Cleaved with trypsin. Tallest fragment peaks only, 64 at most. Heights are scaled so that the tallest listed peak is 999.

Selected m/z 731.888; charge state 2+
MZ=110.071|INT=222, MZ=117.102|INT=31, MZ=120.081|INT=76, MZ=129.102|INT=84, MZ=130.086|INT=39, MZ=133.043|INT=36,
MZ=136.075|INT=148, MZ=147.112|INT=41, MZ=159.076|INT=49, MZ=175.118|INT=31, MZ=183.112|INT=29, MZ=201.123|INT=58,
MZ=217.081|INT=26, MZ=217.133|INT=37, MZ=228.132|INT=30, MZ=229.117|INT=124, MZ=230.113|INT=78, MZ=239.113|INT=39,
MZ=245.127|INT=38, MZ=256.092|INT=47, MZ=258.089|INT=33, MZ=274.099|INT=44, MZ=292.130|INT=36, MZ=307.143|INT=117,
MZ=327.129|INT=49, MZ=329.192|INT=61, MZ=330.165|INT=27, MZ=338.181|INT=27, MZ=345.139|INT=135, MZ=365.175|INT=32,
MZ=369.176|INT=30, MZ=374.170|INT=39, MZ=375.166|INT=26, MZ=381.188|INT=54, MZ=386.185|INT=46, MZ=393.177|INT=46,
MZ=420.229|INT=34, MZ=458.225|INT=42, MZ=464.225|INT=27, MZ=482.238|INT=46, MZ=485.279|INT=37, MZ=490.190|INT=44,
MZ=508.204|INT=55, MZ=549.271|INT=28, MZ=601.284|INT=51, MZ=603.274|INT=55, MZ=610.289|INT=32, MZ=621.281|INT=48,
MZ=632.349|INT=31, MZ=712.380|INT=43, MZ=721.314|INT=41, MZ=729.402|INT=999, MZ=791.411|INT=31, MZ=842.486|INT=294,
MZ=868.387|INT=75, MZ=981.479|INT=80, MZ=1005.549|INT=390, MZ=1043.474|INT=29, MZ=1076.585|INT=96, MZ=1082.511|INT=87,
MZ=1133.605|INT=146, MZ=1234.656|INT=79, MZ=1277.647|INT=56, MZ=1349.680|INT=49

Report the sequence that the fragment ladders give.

The 2+ precursor at m/z 731.888 corresponds to a neutral mass of 1461.761 Da.

The y series is read from the C-terminus and starts from water plus a proton (19.018):
y1 175.118: +156.100 = R
y3 329.192: +154.074 = a gap that may be G + P (this step gives no order)
y(n) 485.279: +156.087 = a gap that may be R, or G + V (this step gives no order)
y(n) 632.349: +147.070 = F
y(n) 729.402: +97.053 = P
y(n) 842.486: +113.084 = L/I
y(n) 1005.549: +163.063 = Y
y(n) 1076.585: +71.036 = A
y(n) 1133.605: +57.020 = G
y(n) 1234.656: +101.051 = T
y(n) 1349.680: +115.024 = D
Gap from the last y ion to MH+: 113.09 = L/I

b series from the N-terminal end, starting value H+ (1.007):
b2 229.117: +228.110 = a gap that may be D + L/I, or E + V, or M + P (this step gives no order)
b3 330.165: +101.048 = T
b(n) 458.225: +128.060 = a gap that may be Q, or A + G (this step gives no order)
b(n) 621.281: +163.056 = Y

That gives LDTGAYLPF{156.087}{154.074}R; these steps do not settle the rest. I and L are not distinguished.

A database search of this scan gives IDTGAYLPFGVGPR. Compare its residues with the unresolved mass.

Gap 156.087 -> GV (156.090)
Gap 154.074 -> GP (154.074)
The peptide's calculated mass is 1461.762 Da.

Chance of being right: 99%
Matched peaks: [(729.402, "y7"), (1005.549, "y9"), (842.486, "y8"), (136.075, "imm. Y"), (1133.605, "y11"), (345.139, "int(DTGA)"), (229.117, "b2"), (1076.585, "y10"), (1234.656, "y12"), (230.113, "int(TGA)"), (120.081, "imm. F"), (329.192, "y3"), (201.123, "a2"), (603.274, "b6-H2O"), (159.076, "int(TG)"), (1349.680, "y13"), (621.281, "b6"), (393.177, "int(TGAY)"), (712.380, "y7-NH3"), (458.225, "b5"), (245.127, "int(PF)"), (485.279, "y5"), (217.133, "int(PF-CO)"), (292.130, "int(GAY)"), (175.118, "y1"), (632.349, "y6"), (369.176, "b4-H2O"), (330.165, "b3"), (217.081, "int(DT)")]